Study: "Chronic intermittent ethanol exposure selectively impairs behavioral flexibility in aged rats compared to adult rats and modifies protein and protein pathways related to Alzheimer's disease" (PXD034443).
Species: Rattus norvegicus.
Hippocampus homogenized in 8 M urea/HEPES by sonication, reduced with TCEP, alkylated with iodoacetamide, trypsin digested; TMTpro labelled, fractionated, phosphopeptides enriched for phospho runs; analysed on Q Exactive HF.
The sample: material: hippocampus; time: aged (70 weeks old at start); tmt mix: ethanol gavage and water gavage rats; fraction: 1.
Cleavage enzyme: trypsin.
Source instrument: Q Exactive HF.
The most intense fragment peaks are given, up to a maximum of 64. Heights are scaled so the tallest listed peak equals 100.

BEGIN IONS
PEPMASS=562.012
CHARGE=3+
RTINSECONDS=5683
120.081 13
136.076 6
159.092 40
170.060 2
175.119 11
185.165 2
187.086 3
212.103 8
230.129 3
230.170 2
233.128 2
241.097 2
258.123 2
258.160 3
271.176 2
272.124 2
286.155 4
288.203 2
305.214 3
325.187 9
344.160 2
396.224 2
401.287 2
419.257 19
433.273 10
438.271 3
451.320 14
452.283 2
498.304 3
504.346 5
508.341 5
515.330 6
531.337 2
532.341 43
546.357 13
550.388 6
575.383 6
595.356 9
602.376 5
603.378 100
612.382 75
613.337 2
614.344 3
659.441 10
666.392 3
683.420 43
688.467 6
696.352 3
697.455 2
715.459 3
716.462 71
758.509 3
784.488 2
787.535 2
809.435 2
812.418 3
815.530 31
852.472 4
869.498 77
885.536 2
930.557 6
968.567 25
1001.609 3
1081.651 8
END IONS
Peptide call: [TMTpro]-NLAIVWAPNLLR (0.80); alternatively [TMTpro]-NLALVWAPNLLR (0.20)
These differ only by I and L, which have the same mass.
Fragment annotation for the leading candidate: 159.092: immonium W, 175.119: y1, 212.103: PN internal, 230.129: WA-28 internal, 258.123: WA internal, 258.160: VW-28 internal, 271.176: y2-17, 286.155: VW internal, 288.203: y2, 305.214: intact tag, 325.187: PNL internal, 396.224: APNL internal, 401.287: y3, 419.257: b1, 438.271: PNLL internal, 498.304: y4-17, 504.346: a2, 515.330: y4, 532.341: b2, 575.383: a3, 595.356: y5-17, 603.378: b3, 612.382: y5, 666.392: y6-17, 683.420: y6, 688.467: a4, 716.462: b4, 787.535: a5, 815.530: b5, 852.472: y7-17, 869.498: y7, 968.567: y8, 1001.609: b6, 1081.651: y9